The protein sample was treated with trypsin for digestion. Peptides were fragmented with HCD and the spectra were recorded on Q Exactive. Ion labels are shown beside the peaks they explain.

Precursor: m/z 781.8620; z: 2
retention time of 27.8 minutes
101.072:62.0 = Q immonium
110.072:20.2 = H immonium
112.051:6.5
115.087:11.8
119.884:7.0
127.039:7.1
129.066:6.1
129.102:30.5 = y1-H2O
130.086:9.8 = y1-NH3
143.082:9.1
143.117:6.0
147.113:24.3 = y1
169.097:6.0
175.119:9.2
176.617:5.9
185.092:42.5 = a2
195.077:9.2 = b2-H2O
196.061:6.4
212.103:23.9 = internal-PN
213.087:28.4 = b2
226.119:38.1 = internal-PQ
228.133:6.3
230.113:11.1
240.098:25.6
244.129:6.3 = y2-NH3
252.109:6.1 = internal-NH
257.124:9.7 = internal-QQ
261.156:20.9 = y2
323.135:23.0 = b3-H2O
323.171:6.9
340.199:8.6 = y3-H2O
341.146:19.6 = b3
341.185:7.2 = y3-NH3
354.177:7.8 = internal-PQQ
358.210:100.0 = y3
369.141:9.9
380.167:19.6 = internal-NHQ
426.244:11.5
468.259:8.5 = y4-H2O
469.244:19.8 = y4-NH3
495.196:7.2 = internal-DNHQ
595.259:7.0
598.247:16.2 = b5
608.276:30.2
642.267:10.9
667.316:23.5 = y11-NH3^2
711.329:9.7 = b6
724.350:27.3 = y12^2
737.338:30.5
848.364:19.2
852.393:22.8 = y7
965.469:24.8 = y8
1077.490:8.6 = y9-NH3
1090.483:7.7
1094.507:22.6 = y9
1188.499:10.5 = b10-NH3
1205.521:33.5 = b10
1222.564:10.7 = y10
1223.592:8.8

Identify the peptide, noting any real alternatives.
DPQQELDNHQPNK
Reliability: confident, 99%

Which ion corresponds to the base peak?
m/z 358.210: y3, the last 3 residues (PNK), charge 1+.

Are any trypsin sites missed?
Missed cleavages: none.

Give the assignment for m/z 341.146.
You are looking at b3 at m/z 341.146, which corresponds to the first 3 residues (DPQ), charge 1+.